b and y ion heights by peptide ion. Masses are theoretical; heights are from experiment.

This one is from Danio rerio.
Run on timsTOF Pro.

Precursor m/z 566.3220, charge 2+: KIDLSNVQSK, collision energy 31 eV
234.145	17	y2
242.186	18	b2
357.213	47	b3
362.203	45	y3
461.272	100	y4
470.297	64	b4
557.329	32	b5
575.315	46	y5
662.347	35	y6
671.372	17	b6
770.441	16	b7
775.431	91	y7
890.458	66	y8
898.499	16	b8
985.531	33	b9
1003.542	57	y9

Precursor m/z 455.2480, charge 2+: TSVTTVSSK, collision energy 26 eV
234.145	6	y2
288.155	3	b3
321.177	52	y3
389.203	6	b4
420.245	25	y4
490.251	7	b5
521.293	59	y5
622.341	100	y6
721.409	55	y7
763.383	6	b8
808.441	14	y8

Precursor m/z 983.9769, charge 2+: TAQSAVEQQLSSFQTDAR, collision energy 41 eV
246.156	47	y2
301.151	40	b3
361.183	17	y3
388.183	64	b4
459.220	73	b5
462.231	31	y4
558.288	19	b6
590.289	44	y5
687.331	93	b7
737.358	17	y6
815.389	34	b8
824.390	97	y7
911.422	61	y8
943.448	26	b9
1024.506	100	y9
1056.532	20	b10
1143.564	30	b11
1152.564	67	y10
1280.623	27	y11
1409.666	14	y12
1508.734	31	y13
1666.803	27	y15

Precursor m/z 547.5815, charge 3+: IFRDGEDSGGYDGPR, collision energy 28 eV
261.160	14	b2
272.172	7	y2
304.145	11	y5(2+)
329.193	58	y3
332.656	22	y6(2+)
359.680	27	b6(2+)
417.193	81	b7(2+)
417.261	4	b3
444.220	68	y4
460.709	15	b8(2+)
462.196	12	y9(2+)
532.288	9	b4
589.309	21	b5
607.283	28	y5
656.776	15	b12(2+)
664.305	100	y6
690.792	29	y13(2+)
718.352	21	b6
721.326	57	y7
764.327	51	y14(2+)
808.358	48	y8
833.379	75	b7
920.411	27	b8
923.385	10	y9
977.432	13	b9
1034.454	35	b10
1052.428	18	y10

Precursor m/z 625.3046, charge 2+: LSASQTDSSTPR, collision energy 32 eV
272.160	51	b3
272.172	35	y2
359.193	100	b4
373.219	39	y3
460.251	63	y4
547.283	95	y5
588.299	51	b6
662.310	53	y6
703.326	16	b7
763.358	58	y7
790.358	40	b8
891.417	19	y8
978.437	56	b10
978.449	46	y9
1049.486	39	y10
1136.518	40	y11

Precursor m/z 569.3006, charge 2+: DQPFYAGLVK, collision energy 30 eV
244.093	7	b2
246.181	34	y2
359.265	31	y3
416.287	48	y4
487.324	100	y5
488.214	23	b4
650.387	12	y6
779.336	6	b7
797.456	36	y7
894.508	56	y8

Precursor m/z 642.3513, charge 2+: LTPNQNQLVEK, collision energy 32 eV
276.155	13	y2
375.224	100	y3
426.235	26	b4
488.308	74	y4
554.293	27	b5
616.366	59	y5
730.409	74	y6
796.395	39	b7
858.468	77	y7
909.479	10	b8
972.511	53	y8
1008.547	13	b9
1069.564	37	y9

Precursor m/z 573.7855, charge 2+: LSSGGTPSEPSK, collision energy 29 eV
201.123	19	b2
331.198	47	y3
460.240	38	y4
503.246	45	b6
547.272	45	y5
644.325	100	y6
745.373	61	y7
802.394	58	y8
816.373	43	b9
859.416	22	y9
946.448	52	y10
1033.480	43	y11

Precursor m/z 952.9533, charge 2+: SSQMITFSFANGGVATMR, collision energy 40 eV
303.130	21	b3
407.207	31	y3
434.170	49	b4
478.244	42	y4
547.254	11	b5
577.313	38	y5
648.302	28	b6
691.356	58	y7
795.371	10	b7
805.398	100	y8
876.436	33	y9
882.403	43	b8
1023.504	10	y10
1100.508	11	b10
1110.536	23	y11
1257.604	11	y12
1358.652	12	y13